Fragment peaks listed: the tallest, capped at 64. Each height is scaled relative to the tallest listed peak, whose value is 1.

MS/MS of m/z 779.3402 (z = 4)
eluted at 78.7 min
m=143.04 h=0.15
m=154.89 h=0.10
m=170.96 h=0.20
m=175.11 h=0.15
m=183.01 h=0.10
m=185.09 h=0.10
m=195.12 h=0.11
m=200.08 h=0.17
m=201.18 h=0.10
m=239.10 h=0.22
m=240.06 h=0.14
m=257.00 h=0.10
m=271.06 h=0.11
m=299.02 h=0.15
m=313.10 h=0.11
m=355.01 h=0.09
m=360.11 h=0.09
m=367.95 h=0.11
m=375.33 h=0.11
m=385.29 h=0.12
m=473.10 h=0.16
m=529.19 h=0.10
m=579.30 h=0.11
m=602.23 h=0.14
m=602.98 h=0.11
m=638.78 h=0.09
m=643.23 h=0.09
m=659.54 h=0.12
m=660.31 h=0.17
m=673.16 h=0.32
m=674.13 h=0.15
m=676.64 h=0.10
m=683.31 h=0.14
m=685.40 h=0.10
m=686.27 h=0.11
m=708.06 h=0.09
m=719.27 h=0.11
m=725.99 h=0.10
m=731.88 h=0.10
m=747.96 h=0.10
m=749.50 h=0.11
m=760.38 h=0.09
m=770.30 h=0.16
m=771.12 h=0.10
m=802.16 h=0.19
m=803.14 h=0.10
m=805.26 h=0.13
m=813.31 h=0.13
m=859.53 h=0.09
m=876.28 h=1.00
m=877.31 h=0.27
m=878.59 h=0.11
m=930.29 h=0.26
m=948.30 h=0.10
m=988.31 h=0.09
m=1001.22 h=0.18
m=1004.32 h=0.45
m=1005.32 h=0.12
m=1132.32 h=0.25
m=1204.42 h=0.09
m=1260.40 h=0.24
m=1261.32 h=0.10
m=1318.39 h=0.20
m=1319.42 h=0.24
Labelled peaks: 175.11 is y1 +R, 360.11 is y3 +NA, 473.10 is y4 +I, 602.23 is y5 +E, 673.16 is y6 +A, 802.16 is y7 +E, 930.29 is y8 +Q, 1001.22 is y9 +A, 948.30 is y18++, 143.04 is b2++ +RK, 643.23 is b5 +QDD, 813.31 is b14++, 878.59 is b15++ +M, 257.00 is a2, 674.13 is y6 M+1, 803.14 is y7 M+1
Suggested sequence: RKQDDADQDM(+15.99)M(+15.99)MAGMASQAAQEAEINAR [tentative, 50%]; else RKQDDADQDM(+15.99)MM(+15.99)AGMASQAAQEAEINAR [doubtful, 25%]; else RKQDDADQDMM(+15.99)M(+15.99)AGMASQAAQEAEINAR [doubtful, 10%]
Localization is not certain.

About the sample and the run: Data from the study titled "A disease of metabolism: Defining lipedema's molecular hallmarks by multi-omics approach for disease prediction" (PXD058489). Sample from Homo sapiens. Recorded for this sample: run type: fraction series; material: subcutaneous adipose tissue; fraction: gel slice 1. Proteins were cut into peptides with trypsin. Instrument: Orbitrap Fusion Lumos. Fragment m/z values are accurate only to about 0.5.